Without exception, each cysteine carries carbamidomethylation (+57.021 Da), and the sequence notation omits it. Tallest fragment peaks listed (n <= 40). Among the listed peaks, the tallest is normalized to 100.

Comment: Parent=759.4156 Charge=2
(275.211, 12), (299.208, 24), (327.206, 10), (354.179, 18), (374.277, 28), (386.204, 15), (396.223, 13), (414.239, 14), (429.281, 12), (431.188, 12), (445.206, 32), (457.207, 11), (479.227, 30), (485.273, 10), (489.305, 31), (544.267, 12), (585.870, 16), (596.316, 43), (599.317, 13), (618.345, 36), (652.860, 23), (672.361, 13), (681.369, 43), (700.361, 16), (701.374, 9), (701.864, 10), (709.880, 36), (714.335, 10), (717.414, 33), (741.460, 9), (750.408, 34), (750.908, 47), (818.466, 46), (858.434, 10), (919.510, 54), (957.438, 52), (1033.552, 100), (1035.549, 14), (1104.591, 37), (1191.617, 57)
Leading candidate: VGGLSANTTVEDVKK
Confidence: 0.99
Formula: C64H112N18O24; Calculated monoisotopic mass: 1516.8097 Da; Intensity explained: 76%; Backbone bonds with an ion: 13 of 14; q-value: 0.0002; Termini: one end was not made by the enzyme
Peak identities:
275.211: y2
299.208: a4
327.206: b4
374.277: y3
386.204: LSAN internal
396.223: b5-H2O
414.239: b5
485.273: b6
489.305: y4
596.316: y11^2
599.317: b7
618.345: y5
652.860: y12^2
672.361: y13-H2O^2
681.369: y13^2
700.361: b8
701.374: y14-NH3^2
709.880: y14^2
717.414: y6
750.408: p-H2O^2
750.908: p-NH3^2
818.466: y7
919.510: y8
1033.552: y9
1104.591: y10
1191.617: y11

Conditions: Derived from Adineta vaga. Experimental condition: material: whole animal soluble protein extract. The digesting enzyme was trypsin. These spectra were measured on timsTOF Pro.